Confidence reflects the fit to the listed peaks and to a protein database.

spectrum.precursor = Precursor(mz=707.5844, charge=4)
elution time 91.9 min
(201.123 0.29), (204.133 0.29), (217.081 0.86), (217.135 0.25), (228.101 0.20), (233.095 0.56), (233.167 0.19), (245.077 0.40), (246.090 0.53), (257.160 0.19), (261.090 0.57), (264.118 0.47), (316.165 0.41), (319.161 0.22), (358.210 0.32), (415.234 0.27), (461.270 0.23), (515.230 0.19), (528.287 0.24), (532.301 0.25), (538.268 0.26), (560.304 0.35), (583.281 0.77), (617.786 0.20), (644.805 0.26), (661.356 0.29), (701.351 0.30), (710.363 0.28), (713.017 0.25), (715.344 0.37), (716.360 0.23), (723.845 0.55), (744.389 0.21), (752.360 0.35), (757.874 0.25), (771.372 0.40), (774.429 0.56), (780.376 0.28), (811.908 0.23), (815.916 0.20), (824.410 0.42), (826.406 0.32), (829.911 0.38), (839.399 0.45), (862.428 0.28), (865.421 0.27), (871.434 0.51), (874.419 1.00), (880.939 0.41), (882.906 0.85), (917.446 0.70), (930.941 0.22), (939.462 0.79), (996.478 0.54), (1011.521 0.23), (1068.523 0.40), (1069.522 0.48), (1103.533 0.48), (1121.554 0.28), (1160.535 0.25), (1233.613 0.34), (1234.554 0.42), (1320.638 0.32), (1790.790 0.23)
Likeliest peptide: DEGNYLDDALVKQDAQDLYEAGEKK, probability 0.90
PTMs: none
Formula: C121H187N31O47
Calculated mass: 2826.3196 Da
Error: -3.9 ppm
Share of listed intensity explained: 14%
Bonds covered: 7 of 24
Stretches of unproven order: D1-E2, G3-L6, D7-V11, K12-L18, G22-K25
Fragment annotation:
(201.123 0.29) [?], (204.133 0.29) [?], (217.081 0.86) [a2], (217.135 0.25) [?], (228.101 0.20) [?], (233.095 0.56) [?], (233.167 0.19) [?], (245.077 0.40) [b2], (246.090 0.53) [?], (257.160 0.19) [?], (261.090 0.57) [?], (264.118 0.47) [?], (316.165 0.41) [?], (319.161 0.22) [?], (358.210 0.32) [?], (415.234 0.27) [?], (461.270 0.23) [y4], (515.230 0.19) [?], (528.287 0.24) [?], (532.301 0.25) [y5], (538.268 0.26) [?], (560.304 0.35) [?], (583.281 0.77) [?], (617.786 0.20) [?], (644.805 0.26) [?], (661.356 0.29) [y6], (701.351 0.30) [?], (710.363 0.28) [?], (713.017 0.25) [?], (715.344 0.37) [?], (716.360 0.23) [?], (723.845 0.55) [?], (744.389 0.21) [?], (752.360 0.35) [?], (757.874 0.25) [?], (771.372 0.40) [?], (774.429 0.56) [?], (780.376 0.28) [?], (811.908 0.23) [y14(2+)], (815.916 0.20) [?], (824.410 0.42) [y7], (826.406 0.32) [?], (829.911 0.38) [?], (839.399 0.45) [?], (862.428 0.28) [?], (865.421 0.27) [?], (871.434 0.51) [?], (874.419 1.00) [?], (880.939 0.41) [?], (882.906 0.85) [?], (917.446 0.70) [?], (930.941 0.22) [?], (939.462 0.79) [?], (996.478 0.54) [?], (1011.521 0.23) [?], (1068.523 0.40) [y19(2+)], (1069.522 0.48) [?], (1103.533 0.48) [?], (1121.554 0.28) [?], (1160.535 0.25) [?], (1233.613 0.34) [y11-H2O], (1234.554 0.42) [?], (1320.638 0.32) [?], (1790.790 0.23) [?]

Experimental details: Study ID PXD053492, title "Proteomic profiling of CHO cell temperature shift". The sample material stems from Cricetulus griseus. Recorded for this sample: strain: CHO-K1 (monoclonal antibody producing); material: cells; medium: SFM-II; treatment: 37 °C (no shift). The proteins had been digested by trypsin. Spectra were recorded on Orbitrap Eclipse using HCD fragmentation.